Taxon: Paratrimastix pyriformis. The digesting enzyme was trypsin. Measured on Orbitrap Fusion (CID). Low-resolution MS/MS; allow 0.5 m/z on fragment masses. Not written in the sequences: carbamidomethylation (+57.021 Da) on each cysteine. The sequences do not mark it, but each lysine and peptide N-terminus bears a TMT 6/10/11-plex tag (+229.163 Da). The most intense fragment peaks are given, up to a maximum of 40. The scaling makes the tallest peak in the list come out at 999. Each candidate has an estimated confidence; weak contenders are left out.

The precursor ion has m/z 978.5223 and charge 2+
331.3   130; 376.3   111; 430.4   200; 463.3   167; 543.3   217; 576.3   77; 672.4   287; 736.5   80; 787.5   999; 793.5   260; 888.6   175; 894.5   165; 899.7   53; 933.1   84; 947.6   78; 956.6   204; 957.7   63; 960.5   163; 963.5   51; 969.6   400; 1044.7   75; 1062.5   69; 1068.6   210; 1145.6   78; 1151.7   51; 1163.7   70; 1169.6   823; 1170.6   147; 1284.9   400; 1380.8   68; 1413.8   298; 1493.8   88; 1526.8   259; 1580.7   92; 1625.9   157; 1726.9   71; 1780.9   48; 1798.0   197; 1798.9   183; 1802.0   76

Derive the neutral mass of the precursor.
1955.030 Da = 2 × (m/z − 1.00728).

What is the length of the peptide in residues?
14 residues in total.

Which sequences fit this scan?
TVLEDTSSTGCLSK - almost certain, 99%

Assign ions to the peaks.
331.3 is b1, 376.3 is y1, 430.4 is b2, 463.3 is y2, 543.3 is b3, 672.4 is b4, 736.5 is y4, 787.5 is b5, 793.5 is y5, 888.6 is b6, 894.5 is y6, 947.6 is a7, 963.5 is y7-H2O, 969.6 is precursor-H2O++, 1044.7 is b8-H2O, 1062.5 is b8, 1068.6 is y8, 1145.6 is b9-H2O, 1151.7 is y9-H2O, 1163.7 is b9, 1169.6 is y9, 1170.6 is y9 isotope, 1284.9 is y10, 1380.8 is b11, 1413.8 is y11, 1493.8 is b12, 1526.8 is y12, 1580.7 is b13, 1625.9 is y13

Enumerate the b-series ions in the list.
b1, b2, b3, b4, b5, b6, b8, b9, b11, b12 and b13.

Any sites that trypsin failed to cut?
Missed sites: 0.